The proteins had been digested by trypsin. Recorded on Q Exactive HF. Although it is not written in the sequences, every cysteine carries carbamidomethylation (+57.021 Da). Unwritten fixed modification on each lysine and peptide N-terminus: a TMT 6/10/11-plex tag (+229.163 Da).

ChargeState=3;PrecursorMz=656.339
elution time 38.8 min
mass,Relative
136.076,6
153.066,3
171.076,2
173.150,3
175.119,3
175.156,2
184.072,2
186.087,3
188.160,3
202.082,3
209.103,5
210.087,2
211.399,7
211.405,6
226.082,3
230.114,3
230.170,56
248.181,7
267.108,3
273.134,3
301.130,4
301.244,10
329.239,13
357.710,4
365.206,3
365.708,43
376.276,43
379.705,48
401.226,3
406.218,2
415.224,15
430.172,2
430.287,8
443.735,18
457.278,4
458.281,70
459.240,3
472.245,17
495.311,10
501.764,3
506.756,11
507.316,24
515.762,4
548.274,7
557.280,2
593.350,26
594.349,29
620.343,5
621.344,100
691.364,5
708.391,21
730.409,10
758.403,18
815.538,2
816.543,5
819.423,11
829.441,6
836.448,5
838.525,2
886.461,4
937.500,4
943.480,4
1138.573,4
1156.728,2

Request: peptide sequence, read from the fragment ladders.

Precursor m/z = 656.339, charge = 3+, neutral mass = 1965.995 Da.

In the y series, reading runs from the C-terminus and begins at water plus a proton (19.018):
y1 376.276: +357.258 = K(+229.16)
y2 507.316: +131.040 = M
y3 594.349: +87.033 = S
y4 708.391: +114.042 = N
y5 836.448: +128.057 = Q
y6 937.500: +101.052 = T
y(n) 1138.573: +201.073 = a gap (could be N + S, in either order)
Final y -> MH+: 828.43 = an unassigned stretch

Start at 1.007 (a proton) and follow the b series from the N-terminus:
b1 329.239: +328.232 = V with the terminal +229.16
b2 458.281: +129.042 = E
b3 621.344: +163.063 = Y
b4 758.403: +137.059 = H
b5 829.441: +71.038 = A
b6 886.461: +57.020 = G
b7 943.480: +57.019 = G

The complement of y 937.500 lies 87.03 from b 943.480: S

VEYHAGGSTQNSMK is the matched peptide, and its calculated mass is 1965.998 Da.

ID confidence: 99%
Peak assignments: 376.276 is y1; 507.316 is y2; 594.349 is y3; 708.391 is y4; 836.448 is y5; 937.500 is y6; 1138.573 is y9; 329.239 is b1; 458.281 is b2; 621.344 is b3; 758.403 is b4; 379.705 is b4++; 829.441 is b5; 415.224 is b5++; 886.461 is b6; 443.735 is b6++; 943.480 is b7; 472.245 is b7++; 515.762 is b8++; 691.364 is y4-NH3; 819.423 is y5-NH3; 406.218 is b5-H2O++; 506.756 is b8-H2O++; 557.280 is b9-H2O++; 301.244 is a1; 430.287 is a2; 593.350 is a3; 730.409 is a4; 184.072 is int. NS-H2O; 186.087 is int. AGG; 202.082 is int. NS; 209.103 is int. HA; 230.114 is int. TQ; 273.134 is int. YH-CO; 301.130 is int. YH; 430.172 is int. EYH; 136.076 is Imm-Y; 230.170 is intact tag